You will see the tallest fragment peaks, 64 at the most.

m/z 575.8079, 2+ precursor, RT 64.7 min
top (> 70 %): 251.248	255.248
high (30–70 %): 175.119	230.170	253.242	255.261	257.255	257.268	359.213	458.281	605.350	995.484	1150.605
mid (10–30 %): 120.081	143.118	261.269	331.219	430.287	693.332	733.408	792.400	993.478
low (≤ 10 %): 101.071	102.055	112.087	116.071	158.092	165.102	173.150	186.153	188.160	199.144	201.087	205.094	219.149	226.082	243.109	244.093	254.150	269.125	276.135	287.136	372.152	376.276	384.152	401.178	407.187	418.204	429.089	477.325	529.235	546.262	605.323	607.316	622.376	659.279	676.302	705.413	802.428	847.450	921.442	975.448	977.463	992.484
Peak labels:
y1: 175.119
y3: 418.204
y4: 546.262
y5: 693.332
y6: 792.400
b1: 359.213
b2: 458.281
b3: 605.350
b4: 733.408
b5: 847.450
y1-17: 158.092
y2-17: 287.136
y3-17: 401.178
y4-17: 529.235
y5-17: 676.302
a1: 331.219
a2: 430.287
a4: 705.413
precursor: 1150.605
internal QNE: 372.152
imm. Q: 101.071
imm. E: 102.055
imm. R-17: 112.087
imm. F: 120.081
cleaved tag: 230.170
Rank 1: [TMT6plex]-EVFQNER
ID confidence: 99%
Precursor mass error: +2.7 ppm; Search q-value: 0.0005; Protein: NAD(P) transhydrogenase, mitochondrial (A0A3Q2D1J0); Residues: 65-71; Protein's organism: Cyprinodon variegatus; Neutral mass: 1149.601 Da

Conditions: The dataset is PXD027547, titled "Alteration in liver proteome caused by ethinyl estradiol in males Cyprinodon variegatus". Species sampled: Cyprinodon variegatus. Sample details: run type: fraction series; material: liver; sex: male; TMT mix: 5 ethinyl estradiol 100 ng/L pools and 5 solvent control (DMSO) pools; time: 7 days exposure. Protein digestion was performed with trypsin. Tandem mass spectra were obtained on LTQ Orbitrap Elite.